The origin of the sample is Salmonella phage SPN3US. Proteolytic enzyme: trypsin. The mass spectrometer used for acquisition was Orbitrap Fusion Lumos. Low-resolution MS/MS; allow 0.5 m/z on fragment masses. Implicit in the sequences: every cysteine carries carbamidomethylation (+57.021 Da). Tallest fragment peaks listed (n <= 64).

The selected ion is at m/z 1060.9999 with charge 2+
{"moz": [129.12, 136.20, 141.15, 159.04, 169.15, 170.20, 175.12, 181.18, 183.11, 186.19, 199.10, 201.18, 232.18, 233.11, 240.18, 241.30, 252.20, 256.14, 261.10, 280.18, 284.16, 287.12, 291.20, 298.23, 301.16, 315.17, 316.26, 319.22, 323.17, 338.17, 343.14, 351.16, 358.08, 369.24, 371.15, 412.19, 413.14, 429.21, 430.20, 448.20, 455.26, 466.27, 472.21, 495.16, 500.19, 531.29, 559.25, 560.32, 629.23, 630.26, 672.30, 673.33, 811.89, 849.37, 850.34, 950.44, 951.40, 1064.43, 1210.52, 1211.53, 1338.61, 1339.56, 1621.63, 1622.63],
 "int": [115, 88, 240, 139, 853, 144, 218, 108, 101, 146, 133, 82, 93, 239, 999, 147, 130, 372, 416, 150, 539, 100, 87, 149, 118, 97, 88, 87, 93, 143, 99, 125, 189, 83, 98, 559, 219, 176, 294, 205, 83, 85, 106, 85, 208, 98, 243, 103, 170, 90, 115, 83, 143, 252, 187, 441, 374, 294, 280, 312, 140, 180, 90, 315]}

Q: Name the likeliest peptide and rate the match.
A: MEPAAPWQFITGYYQYR [firm]

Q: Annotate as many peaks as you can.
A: 175.12 (y1 +R), 338.17 (y2 +Y), 466.27 (y3 +Q), 629.23 (y4 +Y), 849.37 (y6 +GY), 950.44 (y7 +T), 1210.52 (y9 +FI), 1338.61 (y10 +Q), 1621.63 (y12 +PW), 811.89 (y12^2), 261.10 (b2 +ME), 358.08 (b3 +P), 429.21 (b4 +A), 500.19 (b5 +A), 448.20 (y3-H2O), 233.11 (a2), 472.21 (a5), 136.20 (imm(Y)), 159.04 (imm(W)), 630.26 (y4 iso1)

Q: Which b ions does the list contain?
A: b2, b3, b4 and b5.

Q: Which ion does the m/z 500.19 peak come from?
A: For m/z 500.19, the assignment is b5: the first 5 residues (MEPAA), charge 1+.